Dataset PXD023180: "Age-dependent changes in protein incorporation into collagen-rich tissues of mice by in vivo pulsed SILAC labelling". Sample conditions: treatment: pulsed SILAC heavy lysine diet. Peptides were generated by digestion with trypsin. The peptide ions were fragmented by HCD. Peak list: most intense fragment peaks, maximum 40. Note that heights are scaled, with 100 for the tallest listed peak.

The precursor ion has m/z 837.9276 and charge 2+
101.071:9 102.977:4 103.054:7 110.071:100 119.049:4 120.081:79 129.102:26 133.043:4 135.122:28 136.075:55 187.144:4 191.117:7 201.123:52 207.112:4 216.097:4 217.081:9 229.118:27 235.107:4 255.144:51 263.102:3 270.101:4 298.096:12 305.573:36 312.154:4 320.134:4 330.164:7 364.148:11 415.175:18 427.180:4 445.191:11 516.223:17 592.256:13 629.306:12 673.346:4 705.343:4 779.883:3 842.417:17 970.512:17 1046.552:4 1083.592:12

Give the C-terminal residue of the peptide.
The residue is valine (V).

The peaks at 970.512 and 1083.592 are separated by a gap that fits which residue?
The observed gap, 113.080, agrees with the residue mass of leucine or isoleucine (L/I), 113.084.

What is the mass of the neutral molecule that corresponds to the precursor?
Using (m/z − 1.00728) × 2, the mass is 1673.841 Da.

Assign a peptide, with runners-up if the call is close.
DLTDFLKNVLTC(cam)HV, probability 0.99

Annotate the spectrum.
imm(H) 110.07 | imm(F) 120.08 | a2 201.12 | y2 255.14 | b2 229.12 | y3 415.18 | y7 842.42 | y8 970.51 | y4 516.22 | b5 592.26 | int(C(cam)H) 298.10 | y5 629.31 | y9 1083.59 | b4 445.19 | int(TDF) 364.15 | int(TD) 217.08 | b3 330.16 | y11++ 673.35 | int(DF-CO) 235.11 | b4-H2O 427.18 | int(C(cam)H-CO) 270.10 | b6 705.34 | b3-H2O 312.15 | imm(C(cam)) 133.04 | b9 1046.55 | int(DF) 263.10